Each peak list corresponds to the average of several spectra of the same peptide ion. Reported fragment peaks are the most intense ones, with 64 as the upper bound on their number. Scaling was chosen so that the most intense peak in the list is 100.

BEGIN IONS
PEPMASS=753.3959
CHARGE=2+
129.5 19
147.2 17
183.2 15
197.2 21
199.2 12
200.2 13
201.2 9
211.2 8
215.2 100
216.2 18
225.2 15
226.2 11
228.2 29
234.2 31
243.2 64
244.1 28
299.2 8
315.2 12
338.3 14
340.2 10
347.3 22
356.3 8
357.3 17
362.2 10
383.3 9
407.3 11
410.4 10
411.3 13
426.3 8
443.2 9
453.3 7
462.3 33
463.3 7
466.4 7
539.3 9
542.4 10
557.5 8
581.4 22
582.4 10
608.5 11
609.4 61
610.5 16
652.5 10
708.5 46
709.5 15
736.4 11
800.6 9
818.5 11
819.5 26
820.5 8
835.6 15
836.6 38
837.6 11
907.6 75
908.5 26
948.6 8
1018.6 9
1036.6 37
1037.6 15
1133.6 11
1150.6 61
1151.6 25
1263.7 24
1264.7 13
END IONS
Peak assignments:
  147.2 y1 +K
  234.2 y2 +S
  347.3 y3 +L
  462.3 y4 +D
  609.4 y5 +F
  708.5 y6 +V
  836.6 y7 +Q
  907.6 y8 +A
  1036.6 y9 +E
  1150.6 y10 +N
  1263.7 y11 +L
  243.2 b2 +EL
  356.3 b3 +L
  818.5 y7-H2O
  819.5 y7-NH3
  1018.6 y9-H2O
  1133.6 y10-NH3
  225.2 b2-H2O
  338.3 b3-H2O
  453.3 b4-NH3
  581.4 b5-H2O
  652.5 b6-H2O
  215.2 a2
  463.3 y4 13C
  610.5 y5 13C
  709.5 y6 13C
  820.5 y7-NH3 13C
  837.6 y7 13C
  908.5 y8 13C
  1037.6 y9 13C
  1151.6 y10 13C
  1264.7 y11 13C
ID: ELLNEAQVFDLSK
Confidence: 0.99
Modifications: none
Theoretical neutral mass: 1504.7773 Da

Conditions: The biological material was derived from Zea mays. How were the ions fragmented? By HCD. Fragments were measured at unit resolution, so match them within 0.5 m/z.